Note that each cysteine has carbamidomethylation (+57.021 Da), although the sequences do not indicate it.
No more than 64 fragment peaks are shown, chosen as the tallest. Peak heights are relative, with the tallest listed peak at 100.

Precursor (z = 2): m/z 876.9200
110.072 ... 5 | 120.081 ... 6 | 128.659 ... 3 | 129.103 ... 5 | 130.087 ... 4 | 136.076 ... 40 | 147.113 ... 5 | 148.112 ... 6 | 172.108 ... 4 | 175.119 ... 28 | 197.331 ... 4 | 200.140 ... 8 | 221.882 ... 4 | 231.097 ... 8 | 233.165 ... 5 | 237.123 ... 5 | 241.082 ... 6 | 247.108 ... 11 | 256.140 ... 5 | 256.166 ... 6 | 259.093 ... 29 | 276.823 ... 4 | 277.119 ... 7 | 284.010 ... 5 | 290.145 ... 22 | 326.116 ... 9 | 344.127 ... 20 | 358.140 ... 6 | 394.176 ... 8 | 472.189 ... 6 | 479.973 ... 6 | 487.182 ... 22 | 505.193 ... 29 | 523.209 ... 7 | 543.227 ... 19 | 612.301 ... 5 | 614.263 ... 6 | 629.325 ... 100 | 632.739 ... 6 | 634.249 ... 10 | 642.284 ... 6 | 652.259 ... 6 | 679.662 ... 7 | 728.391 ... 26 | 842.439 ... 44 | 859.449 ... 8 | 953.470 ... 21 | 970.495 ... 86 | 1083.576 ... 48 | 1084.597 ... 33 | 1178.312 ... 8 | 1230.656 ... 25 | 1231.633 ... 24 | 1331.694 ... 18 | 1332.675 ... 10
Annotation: 120.081: imm. F; 136.076: imm. Y; 175.119: y1; 231.097: a2; 241.082: b2-H2O; 259.093: b2; 290.145: y2; 505.193: b4-H2O; 523.209: b4; 612.301: y5-NH3; 629.325: y5; 652.259: b5-H2O; 728.391: y6; 842.439: y7; 953.470: y8-NH3; 970.495: y8; 1083.576: y9; 1230.656: y10; 1331.694: y11
Best hit: EEYTFIQNVPLEDR
Match confidence: highly likely, 90%
Formula: C78H117N19O27 | Theoretical neutral mass: 1751.8366 Da | Share of listed intensity explained: 64% | Bond coverage: 10 of 13 | Protein's organism: Homo sapiens

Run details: Sample: Homo sapiens. Sample details: strain: HEK293T; material: cells; method: Q Exactive, data-dependent MS/MS. Note that fragmentation was by HCD.